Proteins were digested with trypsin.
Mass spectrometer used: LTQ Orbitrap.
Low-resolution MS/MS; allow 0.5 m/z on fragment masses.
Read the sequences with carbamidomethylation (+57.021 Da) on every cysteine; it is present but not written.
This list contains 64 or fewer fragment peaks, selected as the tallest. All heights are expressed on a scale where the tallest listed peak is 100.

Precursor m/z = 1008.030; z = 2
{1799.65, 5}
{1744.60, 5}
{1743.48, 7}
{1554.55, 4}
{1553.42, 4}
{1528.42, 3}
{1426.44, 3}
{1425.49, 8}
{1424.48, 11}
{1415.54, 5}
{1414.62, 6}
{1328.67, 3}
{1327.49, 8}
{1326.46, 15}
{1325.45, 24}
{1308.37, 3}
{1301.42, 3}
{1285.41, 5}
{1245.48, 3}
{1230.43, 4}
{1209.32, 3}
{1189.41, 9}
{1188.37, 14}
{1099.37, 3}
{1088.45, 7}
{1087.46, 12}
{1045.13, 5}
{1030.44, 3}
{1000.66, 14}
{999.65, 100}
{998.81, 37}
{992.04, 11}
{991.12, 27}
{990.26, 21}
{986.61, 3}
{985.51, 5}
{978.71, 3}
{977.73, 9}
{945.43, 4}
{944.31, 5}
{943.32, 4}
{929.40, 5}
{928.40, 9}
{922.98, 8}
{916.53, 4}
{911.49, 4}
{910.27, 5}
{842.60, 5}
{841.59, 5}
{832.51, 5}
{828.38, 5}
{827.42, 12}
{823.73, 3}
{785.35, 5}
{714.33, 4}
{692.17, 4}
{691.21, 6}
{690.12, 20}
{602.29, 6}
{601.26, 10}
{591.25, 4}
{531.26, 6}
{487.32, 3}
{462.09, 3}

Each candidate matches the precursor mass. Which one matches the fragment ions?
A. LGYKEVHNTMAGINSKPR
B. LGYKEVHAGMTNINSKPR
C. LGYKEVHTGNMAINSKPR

Candidate C: LGYKEVHTGNMAINSKPR.

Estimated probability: 0.99
Annotated peaks: 487.32 y4, 601.26 y5, 714.33 y6, 785.35 y7, 916.53 y8, 1030.44 y9, 1087.46 y10, 1188.37 y11, 1325.45 y12, 1424.48 y13, 922.98 y16++, 462.09 b4, 591.25 b5, 690.12 b6, 827.42 b7, 928.40 b8, 985.51 b9, 1099.37 b10, 1230.43 b11, 1301.42 b12, 1414.62 b13, 1528.42 b14, 910.27 b8-H2O, 998.81 precursor-H2O++, 691.21 b6 iso1, 828.38 b7 iso1, 929.40 b8 iso1, 986.61 b9 iso1, 1088.45 y10 iso1, 1189.41 y11 iso1, 1326.46 y12 iso1, 1415.54 b13 iso1, 1425.49 y13 iso1